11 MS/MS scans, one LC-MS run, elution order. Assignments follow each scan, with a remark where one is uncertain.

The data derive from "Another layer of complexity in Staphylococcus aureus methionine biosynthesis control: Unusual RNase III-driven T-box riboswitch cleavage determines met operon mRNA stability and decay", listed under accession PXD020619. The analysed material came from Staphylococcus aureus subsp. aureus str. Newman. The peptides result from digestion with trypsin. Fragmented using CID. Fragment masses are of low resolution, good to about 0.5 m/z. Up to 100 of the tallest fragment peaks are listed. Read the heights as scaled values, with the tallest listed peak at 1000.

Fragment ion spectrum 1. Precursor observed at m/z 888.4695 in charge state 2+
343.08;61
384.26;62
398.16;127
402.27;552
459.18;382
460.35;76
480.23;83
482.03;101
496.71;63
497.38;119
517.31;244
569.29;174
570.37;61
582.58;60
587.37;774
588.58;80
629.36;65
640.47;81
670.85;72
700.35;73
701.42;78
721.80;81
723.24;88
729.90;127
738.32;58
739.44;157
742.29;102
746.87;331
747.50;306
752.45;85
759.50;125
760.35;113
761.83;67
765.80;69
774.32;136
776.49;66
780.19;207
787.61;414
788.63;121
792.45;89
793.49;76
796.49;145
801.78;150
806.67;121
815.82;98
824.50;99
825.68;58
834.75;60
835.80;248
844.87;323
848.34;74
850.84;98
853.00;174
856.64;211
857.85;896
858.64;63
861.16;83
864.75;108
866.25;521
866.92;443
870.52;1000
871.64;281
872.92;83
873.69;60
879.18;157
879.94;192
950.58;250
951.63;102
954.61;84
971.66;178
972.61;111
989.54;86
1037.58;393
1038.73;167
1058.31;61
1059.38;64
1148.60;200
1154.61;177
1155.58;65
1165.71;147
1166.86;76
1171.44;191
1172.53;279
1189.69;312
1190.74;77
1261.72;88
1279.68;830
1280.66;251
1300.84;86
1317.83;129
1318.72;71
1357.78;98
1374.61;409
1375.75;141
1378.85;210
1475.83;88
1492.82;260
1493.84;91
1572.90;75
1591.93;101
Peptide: SPVNVNQSYSIK(cam)PGTK
Probability: 0.70
Alternative assignments: none close
Annotation: 384.26 (y4-H2O+) | 398.16 (b4+) | 402.27 (y4+) | 480.23 (b5-NH3+) | 497.38 (b5+) | 587.37 (y5+) | 640.47 (y11++) | 700.35 (y6+) | 739.44 (b7+) | 746.87 (y13++) | 787.61 (y7+) | 788.63 (y7+ isotope) | 796.49 (y14++) | 844.87 (y15++) | 950.58 (y8+) | 951.63 (y8+ isotope) | 989.54 (b9+) | 1037.58 (y9+) | 1038.73 (y9+ isotope) | 1059.38 (b10-NH3+) | 1148.60 (y10-NH3+) | 1165.71 (y10+) | 1166.86 (y10+ isotope) | 1172.53 (b11-NH3+) | 1189.69 (b11+) | 1190.74 (b11+ isotope) | 1261.72 (y11-H2O+) | 1279.68 (y11+) | 1280.66 (y11+ isotope) | 1357.78 (b12-NH3+) | 1374.61 (b12+) | 1375.75 (b12+ isotope) | 1378.85 (y12+) | 1475.83 (y13-NH3+) | 1492.82 (y13+) | 1493.84 (y13+ isotope) | 1591.93 (y14+)

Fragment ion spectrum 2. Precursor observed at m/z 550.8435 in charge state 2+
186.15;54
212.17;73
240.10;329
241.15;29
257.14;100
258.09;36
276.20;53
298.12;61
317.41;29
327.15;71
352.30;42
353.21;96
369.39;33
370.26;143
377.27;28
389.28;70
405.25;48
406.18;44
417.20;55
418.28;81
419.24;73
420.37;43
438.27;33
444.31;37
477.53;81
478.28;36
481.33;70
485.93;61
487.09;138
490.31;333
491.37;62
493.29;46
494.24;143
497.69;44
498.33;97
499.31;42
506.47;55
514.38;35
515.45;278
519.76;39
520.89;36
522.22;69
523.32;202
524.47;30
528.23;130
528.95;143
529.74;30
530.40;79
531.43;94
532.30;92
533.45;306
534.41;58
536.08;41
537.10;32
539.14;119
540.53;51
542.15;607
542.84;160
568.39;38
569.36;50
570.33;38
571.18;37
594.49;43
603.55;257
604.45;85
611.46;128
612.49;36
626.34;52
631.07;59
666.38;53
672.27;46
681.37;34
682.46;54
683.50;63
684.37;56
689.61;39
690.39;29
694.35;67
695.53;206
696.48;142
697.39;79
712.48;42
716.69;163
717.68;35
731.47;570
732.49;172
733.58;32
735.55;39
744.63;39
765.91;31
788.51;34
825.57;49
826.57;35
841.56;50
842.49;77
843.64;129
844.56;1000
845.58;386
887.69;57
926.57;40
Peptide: (cam)-AKLQITLTR
Probability: 0.40
Alternative assignments: AK(cam)LQITLTR [0.30]
These differ only in where the modification sits.
Annotation, taking the likeliest candidate: 240.10 (b2-NH3+) | 257.14 (b2+) | 276.20 (y2+) | 352.30 (b3-H2O+) | 353.21 (b3-NH3+) | 370.26 (b3+) | 389.28 (y3+) | 481.33 (b4-NH3+) | 487.09 (y8++) | 490.31 (y4+) | 491.37 (y4+ isotope) | 498.33 (b4+) | 499.31 (b4+ isotope) | 542.15 (precursor-H2O++) | 603.55 (y5+) | 604.45 (y5+ isotope) | 611.46 (b5+) | 612.49 (b5+ isotope) | 695.53 (b6-NH3+) | 712.48 (b6+) | 731.47 (y6+) | 732.49 (y6+ isotope) | 825.57 (b7+) | 844.56 (y7+) | 845.58 (y7+ isotope) | 926.57 (b8+)

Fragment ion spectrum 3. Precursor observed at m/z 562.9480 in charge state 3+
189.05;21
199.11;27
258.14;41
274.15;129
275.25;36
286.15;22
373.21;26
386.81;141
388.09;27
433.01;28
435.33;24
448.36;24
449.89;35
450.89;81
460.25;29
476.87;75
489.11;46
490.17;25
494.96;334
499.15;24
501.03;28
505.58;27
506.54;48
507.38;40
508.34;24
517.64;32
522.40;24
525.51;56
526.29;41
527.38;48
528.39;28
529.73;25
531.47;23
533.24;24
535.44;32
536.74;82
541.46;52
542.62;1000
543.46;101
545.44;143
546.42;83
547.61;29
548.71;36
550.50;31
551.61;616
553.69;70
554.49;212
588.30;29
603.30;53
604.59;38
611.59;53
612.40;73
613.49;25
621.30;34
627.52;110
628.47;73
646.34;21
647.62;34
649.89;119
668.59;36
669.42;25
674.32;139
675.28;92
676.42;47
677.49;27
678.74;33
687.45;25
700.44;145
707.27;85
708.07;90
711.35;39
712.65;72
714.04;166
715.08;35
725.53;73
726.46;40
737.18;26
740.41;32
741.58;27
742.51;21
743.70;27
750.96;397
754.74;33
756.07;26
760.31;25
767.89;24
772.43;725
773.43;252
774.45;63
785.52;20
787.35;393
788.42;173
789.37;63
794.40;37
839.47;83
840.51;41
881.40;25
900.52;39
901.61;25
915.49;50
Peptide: M(ox)MGD(-h2o)GIAIKPSQGEVR
Probability: 0.55
Alternative assignments: MM(ox)GD(-h2o)GIAIKPSQGEVR [0.35]
These differ only in where the modification sits.
Annotation, taking the likeliest candidate: 274.15 (y2+) | 386.81 (y7++) | 450.89 (y8++) | 460.25 (y4+) | 542.62 (y10++) | 588.30 (y5+) | 603.30 (b6+) | 674.32 (b7+) | 707.27 (b14++) | 772.43 (y7+) | 773.43 (y7+ isotope) | 787.35 (b8+) | 788.42 (b8+ isotope) | 900.52 (y8+) | 901.61 (y8+ isotope) | 915.49 (b9+)

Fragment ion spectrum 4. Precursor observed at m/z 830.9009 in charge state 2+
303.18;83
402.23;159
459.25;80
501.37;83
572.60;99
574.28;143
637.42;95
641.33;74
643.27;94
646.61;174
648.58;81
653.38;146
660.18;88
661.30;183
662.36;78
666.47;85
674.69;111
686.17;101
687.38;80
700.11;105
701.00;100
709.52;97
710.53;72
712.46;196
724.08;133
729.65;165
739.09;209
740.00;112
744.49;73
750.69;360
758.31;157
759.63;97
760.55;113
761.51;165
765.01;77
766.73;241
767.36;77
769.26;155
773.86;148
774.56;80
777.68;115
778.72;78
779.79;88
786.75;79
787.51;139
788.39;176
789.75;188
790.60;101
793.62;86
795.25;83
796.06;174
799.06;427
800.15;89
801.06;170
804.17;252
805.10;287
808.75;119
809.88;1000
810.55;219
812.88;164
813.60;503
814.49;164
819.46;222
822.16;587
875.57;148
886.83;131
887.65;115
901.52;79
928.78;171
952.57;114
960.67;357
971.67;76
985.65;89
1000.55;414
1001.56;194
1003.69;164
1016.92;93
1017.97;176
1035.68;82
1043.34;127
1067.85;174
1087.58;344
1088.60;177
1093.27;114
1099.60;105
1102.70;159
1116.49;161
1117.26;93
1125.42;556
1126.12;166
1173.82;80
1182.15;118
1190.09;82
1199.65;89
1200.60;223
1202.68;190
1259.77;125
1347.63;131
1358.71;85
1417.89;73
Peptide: (cam)-VSNTDSPDTWVVAGR
Probability: 0.65
Alternative assignments: none close
Annotation: 303.18 (y3+) | 402.23 (y4+) | 459.25 (b4+) | 501.37 (y5+) | 574.28 (b5+) | 643.27 (b6-H2O+) | 661.30 (b6+) | 662.36 (b6+ isotope) | 687.38 (y6+) | 709.52 (y13++) | 758.31 (b7+) | 788.39 (y7+) | 822.16 (precursor-H2O++) | 1000.55 (y9+) | 1001.56 (y9+ isotope) | 1087.58 (y10+) | 1088.60 (y10+ isotope) | 1202.68 (y11+) | 1358.71 (b12+) | 1417.89 (y13+)

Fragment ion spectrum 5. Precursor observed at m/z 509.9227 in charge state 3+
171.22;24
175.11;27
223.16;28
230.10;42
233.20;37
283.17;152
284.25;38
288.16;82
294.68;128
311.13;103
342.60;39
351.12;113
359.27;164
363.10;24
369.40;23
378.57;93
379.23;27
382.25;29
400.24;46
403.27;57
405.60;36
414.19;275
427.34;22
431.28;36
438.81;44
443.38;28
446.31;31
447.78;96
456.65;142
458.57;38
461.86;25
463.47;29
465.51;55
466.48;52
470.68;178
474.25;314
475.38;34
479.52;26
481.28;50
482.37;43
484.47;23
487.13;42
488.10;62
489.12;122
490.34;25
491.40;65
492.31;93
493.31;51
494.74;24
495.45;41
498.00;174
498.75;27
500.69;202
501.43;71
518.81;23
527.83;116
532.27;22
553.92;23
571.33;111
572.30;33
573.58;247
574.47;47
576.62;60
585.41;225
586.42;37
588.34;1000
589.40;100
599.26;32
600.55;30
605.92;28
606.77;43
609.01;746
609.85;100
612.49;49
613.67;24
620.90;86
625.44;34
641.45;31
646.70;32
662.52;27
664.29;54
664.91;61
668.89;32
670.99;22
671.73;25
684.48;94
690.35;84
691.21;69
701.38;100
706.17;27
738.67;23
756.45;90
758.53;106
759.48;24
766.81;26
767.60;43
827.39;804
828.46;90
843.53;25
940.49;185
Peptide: (cam)-FIHGEDALNDAIR
Probability: 0.65
Alternative assignments: FIH(cam)GEDALNDAIR [0.05]
These differ only in where the modification sits.
Annotation, taking the likeliest candidate: 175.11 (y1+) | 288.16 (y2+) | 294.68 (y5++) | 351.12 (y6++) | 359.27 (y3+) | 414.19 (b7++) | 470.68 (b8++) | 474.25 (y4+) | 475.38 (y4+ isotope) | 527.83 (b9++) | 571.33 (y5-NH3+) | 572.30 (y5-NH3+ isotope) | 585.41 (b10++) | 588.34 (y5+) | 589.40 (y5+ isotope) | 620.90 (b11++) | 701.38 (y6+) | 756.45 (b6+) | 827.39 (b7+) | 828.46 (b7+ isotope) | 940.49 (b8+)

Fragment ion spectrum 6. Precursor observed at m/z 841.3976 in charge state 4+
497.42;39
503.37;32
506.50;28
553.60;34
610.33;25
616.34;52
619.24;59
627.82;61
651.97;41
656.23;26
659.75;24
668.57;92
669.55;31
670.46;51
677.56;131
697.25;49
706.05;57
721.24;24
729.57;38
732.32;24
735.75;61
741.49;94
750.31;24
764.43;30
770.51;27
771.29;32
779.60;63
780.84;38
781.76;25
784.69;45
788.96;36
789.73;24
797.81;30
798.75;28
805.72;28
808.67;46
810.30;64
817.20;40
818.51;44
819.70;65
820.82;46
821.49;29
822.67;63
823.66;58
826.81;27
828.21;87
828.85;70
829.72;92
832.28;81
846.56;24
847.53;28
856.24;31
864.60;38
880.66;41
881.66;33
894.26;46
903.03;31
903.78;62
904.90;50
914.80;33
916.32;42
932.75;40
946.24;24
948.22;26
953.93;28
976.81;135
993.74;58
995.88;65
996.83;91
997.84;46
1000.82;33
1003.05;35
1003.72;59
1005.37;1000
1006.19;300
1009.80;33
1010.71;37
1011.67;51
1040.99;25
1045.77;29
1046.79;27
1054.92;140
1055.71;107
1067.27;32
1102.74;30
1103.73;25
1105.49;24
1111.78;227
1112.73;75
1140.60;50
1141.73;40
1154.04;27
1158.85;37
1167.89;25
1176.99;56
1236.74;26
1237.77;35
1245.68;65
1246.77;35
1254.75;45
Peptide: unidentified

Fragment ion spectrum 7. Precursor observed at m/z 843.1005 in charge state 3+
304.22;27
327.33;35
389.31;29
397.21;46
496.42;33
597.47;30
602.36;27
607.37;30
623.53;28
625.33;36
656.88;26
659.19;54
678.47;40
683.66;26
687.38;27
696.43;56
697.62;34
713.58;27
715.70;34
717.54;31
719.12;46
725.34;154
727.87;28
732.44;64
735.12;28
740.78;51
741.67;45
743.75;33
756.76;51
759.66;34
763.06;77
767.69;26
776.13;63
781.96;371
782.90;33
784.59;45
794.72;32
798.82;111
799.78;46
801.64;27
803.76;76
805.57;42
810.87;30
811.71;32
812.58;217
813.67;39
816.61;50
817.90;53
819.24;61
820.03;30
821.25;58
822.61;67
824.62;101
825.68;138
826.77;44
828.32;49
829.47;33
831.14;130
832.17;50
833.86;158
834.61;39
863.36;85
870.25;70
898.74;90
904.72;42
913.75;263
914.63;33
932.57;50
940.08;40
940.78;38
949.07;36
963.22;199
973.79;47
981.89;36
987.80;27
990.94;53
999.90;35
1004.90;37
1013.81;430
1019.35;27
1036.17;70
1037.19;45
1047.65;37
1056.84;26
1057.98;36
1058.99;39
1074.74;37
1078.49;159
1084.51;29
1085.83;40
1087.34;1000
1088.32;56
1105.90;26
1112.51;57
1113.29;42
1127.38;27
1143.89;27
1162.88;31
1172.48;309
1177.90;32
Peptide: ALGIFTVSDH(cam)ILRDEATTPEER
Probability: 0.60
Alternative assignments: none close
Annotation: 304.22 (y2+) | 725.34 (y18+++) | 781.96 (y20+++) | 798.82 (b14++) | 812.58 (y13++) | 863.36 (b15++) | 898.74 (b16++) | 913.75 (y15++) | 932.57 (y8+) | 963.22 (y16++) | 1013.81 (y17++) | 1078.49 (y18-NH3++ or y18-H2O++) | 1087.34 (y18++) | 1172.48 (y20++)

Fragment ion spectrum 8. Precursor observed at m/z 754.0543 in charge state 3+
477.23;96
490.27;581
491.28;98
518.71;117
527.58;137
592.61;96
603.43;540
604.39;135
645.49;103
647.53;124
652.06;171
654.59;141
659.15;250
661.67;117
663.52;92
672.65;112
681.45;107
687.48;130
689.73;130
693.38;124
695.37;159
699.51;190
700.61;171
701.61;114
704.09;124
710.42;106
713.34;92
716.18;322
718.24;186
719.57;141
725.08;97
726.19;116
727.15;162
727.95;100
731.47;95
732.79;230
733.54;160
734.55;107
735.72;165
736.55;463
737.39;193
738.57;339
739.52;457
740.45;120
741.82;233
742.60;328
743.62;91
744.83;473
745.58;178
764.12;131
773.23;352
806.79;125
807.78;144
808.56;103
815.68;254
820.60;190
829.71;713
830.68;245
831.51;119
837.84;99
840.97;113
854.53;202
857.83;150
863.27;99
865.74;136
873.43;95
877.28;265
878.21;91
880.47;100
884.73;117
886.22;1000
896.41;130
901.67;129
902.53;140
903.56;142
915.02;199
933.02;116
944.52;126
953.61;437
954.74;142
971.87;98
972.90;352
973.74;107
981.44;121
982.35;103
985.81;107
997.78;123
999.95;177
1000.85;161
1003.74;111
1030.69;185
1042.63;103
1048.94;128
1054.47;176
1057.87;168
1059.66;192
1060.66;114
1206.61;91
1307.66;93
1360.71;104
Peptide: (cam)-LKPEDTIVTFDNGGIIGDGNK
Probability: 0.45
Alternative assignments: LK(cam)PEDTIVTFDNGGIIGDGNK [0.20]
These differ only in where the modification sits.
Annotation, taking the likeliest candidate: 490.27 (y5+) | 491.28 (y5+ isotope) | 603.43 (y6+) | 604.39 (y6+ isotope) | 654.59 (y13++) | 659.15 (b11++) | 704.09 (y14++) | 716.18 (b12++) | 744.83 (b13++) | 773.23 (b14++) | 829.71 (b15++) | 854.53 (b7+) | 886.22 (b16++) | 933.02 (y18++) | 944.52 (y10+) | 953.61 (b8+) | 954.74 (b8+ isotope) | 1057.87 (b20++) | 1059.66 (y11+) | 1060.66 (y11+ isotope) | 1206.61 (y12+) | 1307.66 (y13+)

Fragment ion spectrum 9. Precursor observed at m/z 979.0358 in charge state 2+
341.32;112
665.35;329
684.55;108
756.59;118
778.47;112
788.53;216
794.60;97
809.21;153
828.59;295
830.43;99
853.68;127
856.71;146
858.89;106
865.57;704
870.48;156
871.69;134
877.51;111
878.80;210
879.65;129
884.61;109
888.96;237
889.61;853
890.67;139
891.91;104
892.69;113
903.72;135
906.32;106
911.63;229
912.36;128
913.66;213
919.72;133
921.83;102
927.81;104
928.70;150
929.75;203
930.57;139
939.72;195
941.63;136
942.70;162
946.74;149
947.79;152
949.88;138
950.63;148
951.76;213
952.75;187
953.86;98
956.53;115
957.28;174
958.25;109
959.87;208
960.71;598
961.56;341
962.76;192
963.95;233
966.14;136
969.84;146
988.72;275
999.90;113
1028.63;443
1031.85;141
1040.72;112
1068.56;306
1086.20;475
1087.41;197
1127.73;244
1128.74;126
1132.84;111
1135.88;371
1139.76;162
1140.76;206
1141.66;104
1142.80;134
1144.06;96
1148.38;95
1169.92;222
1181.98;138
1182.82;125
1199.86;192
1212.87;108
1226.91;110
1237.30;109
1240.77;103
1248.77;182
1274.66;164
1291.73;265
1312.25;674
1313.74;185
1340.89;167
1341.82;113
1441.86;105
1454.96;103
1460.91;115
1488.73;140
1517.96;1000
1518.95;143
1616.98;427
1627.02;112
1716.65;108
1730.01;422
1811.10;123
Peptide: VQLVGD(-h2o)DLFVTNTEILAK
Probability: 0.50
Alternative assignments: VQLVGDD(-h2o)LFVTNTEILAK [0.40]
These differ only in where the modification sits.
Annotation, taking the likeliest candidate: 341.32 (b3+) | 788.53 (y7+) | 794.60 (a8+) | 809.21 (y15++) | 865.57 (y16++) | 889.61 (y8+) | 890.67 (y8+ isotope) | 929.75 (y17++) | 941.63 (a9+) | 988.72 (y9+) | 1040.72 (a10+) | 1068.56 (b10+) | 1135.88 (y10+) | 1248.77 (y11+) | 1460.91 (y13+) | 1517.96 (y14+) | 1518.95 (y14+ isotope) | 1616.98 (y15+) | 1627.02 (b15+) | 1730.01 (y16+) | 1811.10 (b17+)

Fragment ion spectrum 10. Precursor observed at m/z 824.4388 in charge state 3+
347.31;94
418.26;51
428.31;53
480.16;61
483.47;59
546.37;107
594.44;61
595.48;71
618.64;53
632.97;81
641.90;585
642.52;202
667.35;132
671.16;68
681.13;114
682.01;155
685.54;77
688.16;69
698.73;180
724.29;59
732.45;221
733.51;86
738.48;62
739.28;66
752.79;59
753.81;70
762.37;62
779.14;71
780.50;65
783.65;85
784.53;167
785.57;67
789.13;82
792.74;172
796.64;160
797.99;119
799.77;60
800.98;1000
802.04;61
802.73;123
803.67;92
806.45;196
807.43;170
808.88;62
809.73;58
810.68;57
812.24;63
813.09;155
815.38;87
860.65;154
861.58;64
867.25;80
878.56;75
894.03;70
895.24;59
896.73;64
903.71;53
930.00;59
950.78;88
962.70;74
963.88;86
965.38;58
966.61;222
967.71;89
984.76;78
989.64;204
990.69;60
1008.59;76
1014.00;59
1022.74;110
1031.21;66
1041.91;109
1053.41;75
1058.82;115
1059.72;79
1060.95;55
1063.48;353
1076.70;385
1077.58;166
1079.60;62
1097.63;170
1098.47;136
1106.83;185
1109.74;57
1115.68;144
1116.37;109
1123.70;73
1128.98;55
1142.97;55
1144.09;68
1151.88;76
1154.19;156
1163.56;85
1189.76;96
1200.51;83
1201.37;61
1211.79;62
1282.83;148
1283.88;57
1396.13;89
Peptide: (cam)-LAGEGTVVTVLNAISEQDAQASIK
Probability: 0.55
Alternative assignments: LAGE(cam)GTVVTVLNAISEQDAQASIK [0.15]
These differ only in where the modification sits.
Annotation, taking the likeliest candidate: 347.31 (y3+) | 418.26 (y4+) | 428.31 (b4+) | 546.37 (y5+) | 632.97 (b13-H2O++) | 641.90 (b13++) | 685.54 (b7+) | 688.16 (y13++) | 698.73 (b14++) | 732.45 (y7+) | 733.51 (y7+ isotope) | 784.53 (b8+) | 785.57 (b8+ isotope) | 806.45 (b16++) | 860.65 (y8+) | 963.88 (b19++) | 966.61 (b10-H2O+) | 967.71 (b10-H2O+ isotope) | 984.76 (b10+) | 989.64 (y9+) | 990.69 (y9+ isotope) | 1022.74 (y20++) | 1063.48 (b21++) | 1076.70 (y10+) | 1077.58 (y10+ isotope) | 1097.63 (b11+) | 1098.47 (b11+ isotope) | 1106.83 (b22++ or y22-H2O++) | 1115.68 (y22++) | 1154.19 (b23-H2O++) | 1163.56 (b23++) | 1189.76 (y11+) | 1211.79 (b12+) | 1282.83 (b13+) | 1283.88 (b13+ isotope)

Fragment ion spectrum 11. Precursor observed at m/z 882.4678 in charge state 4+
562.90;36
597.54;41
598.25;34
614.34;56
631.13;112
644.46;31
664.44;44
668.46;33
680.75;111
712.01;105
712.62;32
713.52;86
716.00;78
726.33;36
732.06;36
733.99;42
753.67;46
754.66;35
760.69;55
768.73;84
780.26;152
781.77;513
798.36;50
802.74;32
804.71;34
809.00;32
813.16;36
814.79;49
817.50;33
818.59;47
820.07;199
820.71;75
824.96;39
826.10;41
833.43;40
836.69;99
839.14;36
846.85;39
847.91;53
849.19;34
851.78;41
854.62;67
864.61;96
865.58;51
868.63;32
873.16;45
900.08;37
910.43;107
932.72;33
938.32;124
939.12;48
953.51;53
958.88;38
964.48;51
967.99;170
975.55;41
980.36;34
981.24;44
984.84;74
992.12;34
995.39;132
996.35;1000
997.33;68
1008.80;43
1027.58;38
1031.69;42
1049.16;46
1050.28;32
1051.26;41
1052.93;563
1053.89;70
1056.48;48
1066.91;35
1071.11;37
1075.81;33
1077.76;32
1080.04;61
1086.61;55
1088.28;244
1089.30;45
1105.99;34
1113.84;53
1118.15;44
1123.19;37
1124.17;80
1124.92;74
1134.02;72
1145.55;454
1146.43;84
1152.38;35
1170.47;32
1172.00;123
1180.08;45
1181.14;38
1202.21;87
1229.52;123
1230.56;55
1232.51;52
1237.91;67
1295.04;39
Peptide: VKLEDQPQWINALGDFIQ(deam)AVPERVDALVM(ox)SK
Probability: 0.75
Alternative assignments: none close
Annotation: 712.01 (b12++) | 768.73 (b13++) | 780.26 (y14++) | 836.69 (y15++) | 910.43 (y16++ or a8+) | 938.32 (b8+) | 939.12 (b8+ isotope) | 967.99 (y17++) | 996.35 (y18++) | 1052.93 (y19++) | 1088.28 (y20++) | 1145.55 (y21++) | 1202.21 (y22++)